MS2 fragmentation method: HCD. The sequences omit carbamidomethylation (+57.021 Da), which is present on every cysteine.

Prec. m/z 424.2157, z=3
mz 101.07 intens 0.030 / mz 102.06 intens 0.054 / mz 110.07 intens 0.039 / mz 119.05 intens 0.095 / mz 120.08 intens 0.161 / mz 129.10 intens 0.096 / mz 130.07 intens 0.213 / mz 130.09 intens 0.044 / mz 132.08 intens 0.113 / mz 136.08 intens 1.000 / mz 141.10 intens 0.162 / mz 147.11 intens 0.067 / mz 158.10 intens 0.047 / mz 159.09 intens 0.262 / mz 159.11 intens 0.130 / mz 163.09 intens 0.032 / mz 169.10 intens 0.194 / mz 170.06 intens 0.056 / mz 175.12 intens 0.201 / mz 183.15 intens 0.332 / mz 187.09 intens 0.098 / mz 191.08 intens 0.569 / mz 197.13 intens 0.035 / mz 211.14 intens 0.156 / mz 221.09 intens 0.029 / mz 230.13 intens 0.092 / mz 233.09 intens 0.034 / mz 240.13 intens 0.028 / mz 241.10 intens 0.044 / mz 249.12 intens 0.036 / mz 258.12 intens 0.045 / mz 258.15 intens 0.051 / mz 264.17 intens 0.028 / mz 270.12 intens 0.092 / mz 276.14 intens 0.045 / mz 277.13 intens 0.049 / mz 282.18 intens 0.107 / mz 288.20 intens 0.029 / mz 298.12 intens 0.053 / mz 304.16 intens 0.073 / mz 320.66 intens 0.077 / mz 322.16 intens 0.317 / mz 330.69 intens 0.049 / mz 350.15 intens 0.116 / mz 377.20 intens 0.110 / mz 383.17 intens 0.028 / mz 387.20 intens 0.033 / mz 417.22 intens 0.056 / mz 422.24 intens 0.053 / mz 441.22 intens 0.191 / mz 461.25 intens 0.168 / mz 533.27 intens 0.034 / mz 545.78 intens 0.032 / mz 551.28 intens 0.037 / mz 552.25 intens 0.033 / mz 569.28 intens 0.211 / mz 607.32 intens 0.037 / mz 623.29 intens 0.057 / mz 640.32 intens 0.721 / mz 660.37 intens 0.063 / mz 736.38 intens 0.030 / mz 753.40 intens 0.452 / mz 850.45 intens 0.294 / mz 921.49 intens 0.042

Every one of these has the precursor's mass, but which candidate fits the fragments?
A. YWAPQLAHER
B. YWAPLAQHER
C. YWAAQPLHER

Candidate B, YWAPLAQHER. The b and y ion matches total 9 for A, 12 for B and 7 for C.

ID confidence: 98%
Peak identities: imm Q 101.07, imm E 102.06, imm H 110.07, imm Y 136.08, internal AP-CO 141.10, imm W 159.09, internal AP 169.10, y(1)+ 175.12, internal PL-CO 183.15, internal PL 211.14, internal WA-CO 230.13, internal WA 258.12, y(4)-H2O++ 276.14, internal APL 282.18, y(2)+ 304.16, y(5)++ 320.66, a(2)+ 322.16, b(2)+ 350.15, y(6)++ 377.20, y(7)-NH3++ 417.22, y(3)+ 441.22, y(8)++ 461.25, y(9)-NH3++ 545.78, y(4)-NH3+ 552.25, y(4)+ 569.28, y(5)-NH3+ 623.29, y(5)+ 640.32, y(6)-NH3+ 736.38, y(6)+ 753.40, y(7)+ 850.45, y(8)+ 921.49